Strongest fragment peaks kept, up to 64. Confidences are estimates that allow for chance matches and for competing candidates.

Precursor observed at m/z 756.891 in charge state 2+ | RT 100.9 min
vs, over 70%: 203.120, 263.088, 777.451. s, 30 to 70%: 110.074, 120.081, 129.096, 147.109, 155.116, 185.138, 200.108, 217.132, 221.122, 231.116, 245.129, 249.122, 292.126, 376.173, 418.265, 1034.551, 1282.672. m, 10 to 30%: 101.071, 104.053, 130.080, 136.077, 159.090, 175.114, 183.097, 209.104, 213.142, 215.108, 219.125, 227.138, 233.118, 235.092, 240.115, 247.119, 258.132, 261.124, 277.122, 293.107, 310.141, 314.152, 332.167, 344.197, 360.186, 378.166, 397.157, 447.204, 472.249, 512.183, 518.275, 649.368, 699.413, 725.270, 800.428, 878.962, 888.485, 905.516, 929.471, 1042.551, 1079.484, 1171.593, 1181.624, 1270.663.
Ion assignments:
y4: 418.27
y7 +PYV: 777.45
y8 +Q: 905.52
y9 +E: 1034.55
y10 +F: 1181.62
y11 +T: 1282.67
b2 +VM: 231.12
b3 +T: 332.17
y8-NH3: 888.49
b3-H2O: 314.15
a2: 203.12
internal-TFE: 378.17
imm. Q: 101.07
imm. M: 104.05
imm. F: 120.08
imm. Y: 136.08
Peptide call: VMTFEQPYVSAIK
Confidence: confident
Also possible: none found
Mods: none; Molecular formula: C70H109N15O20S; Matched intensity: 31%; Bonds covered: 6 of 12; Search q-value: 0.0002; Residues the ladder does not order: V1-M2, P7-V9, S10-K13

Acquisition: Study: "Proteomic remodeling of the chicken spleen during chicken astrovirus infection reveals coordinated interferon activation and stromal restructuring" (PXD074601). The sample derives from Gallus gallus. Sample conditions: strain: specific-pathogen-free White Leghorn; material: spleen; time: 4 days post-infection. Proteins were proteolysed with trypsin. Instrument used: Q Exactive.